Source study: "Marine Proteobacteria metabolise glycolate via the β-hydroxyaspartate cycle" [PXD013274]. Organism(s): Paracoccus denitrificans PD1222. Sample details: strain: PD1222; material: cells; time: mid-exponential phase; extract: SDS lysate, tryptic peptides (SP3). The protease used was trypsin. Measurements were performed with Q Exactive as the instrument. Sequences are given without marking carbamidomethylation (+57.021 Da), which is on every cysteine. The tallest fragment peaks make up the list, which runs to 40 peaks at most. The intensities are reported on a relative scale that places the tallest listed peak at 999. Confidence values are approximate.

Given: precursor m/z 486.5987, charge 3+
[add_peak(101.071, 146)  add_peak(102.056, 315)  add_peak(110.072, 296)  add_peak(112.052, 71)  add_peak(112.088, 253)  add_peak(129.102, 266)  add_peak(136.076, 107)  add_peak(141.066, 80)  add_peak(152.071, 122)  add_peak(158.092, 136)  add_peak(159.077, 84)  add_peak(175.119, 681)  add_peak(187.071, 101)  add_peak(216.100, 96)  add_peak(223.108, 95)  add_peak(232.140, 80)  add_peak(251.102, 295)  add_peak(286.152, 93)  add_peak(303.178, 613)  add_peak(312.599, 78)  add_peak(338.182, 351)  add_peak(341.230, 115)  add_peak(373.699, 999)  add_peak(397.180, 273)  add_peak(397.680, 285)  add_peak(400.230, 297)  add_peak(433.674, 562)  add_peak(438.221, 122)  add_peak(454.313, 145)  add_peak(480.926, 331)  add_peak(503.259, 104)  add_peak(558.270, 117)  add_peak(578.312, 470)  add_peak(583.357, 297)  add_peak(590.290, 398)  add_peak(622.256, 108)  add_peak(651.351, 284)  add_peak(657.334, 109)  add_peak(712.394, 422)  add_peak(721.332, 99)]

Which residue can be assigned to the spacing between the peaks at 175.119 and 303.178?
Gap of 128.059 observed, consistent with residue mass 128.059 for glutamine (Q).

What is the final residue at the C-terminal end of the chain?
R = arginine.

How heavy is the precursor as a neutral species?
(m/z − 1.00728) × 3 = 1456.774 Da.

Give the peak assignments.
y6^2+ (373.699), y1 (175.119), y2 (303.178), b10^2+ (578.312), b6 (712.394), parent-NH3^3+ (480.926), immonium E (102.056), b5 (583.357), y11^2+ (651.351), immonium R-NH3 (112.088), immonium Q (101.071), b4 (454.313), y1-NH3 (158.092), y7^2+ (438.221), b3 (341.230), y4 (503.259), y2-NH3 (286.152)

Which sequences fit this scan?
RAILEESRAEQR, high

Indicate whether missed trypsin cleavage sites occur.
2; cleavage was missed after R1 and R8.

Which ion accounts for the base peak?
Ion y6^2+ is the peak at m/z 373.699: the last 6 residues (SRAEQR), charge 2+.

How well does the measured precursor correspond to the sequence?
The expected m/z is 486.5988, making the error -0.3 ppm.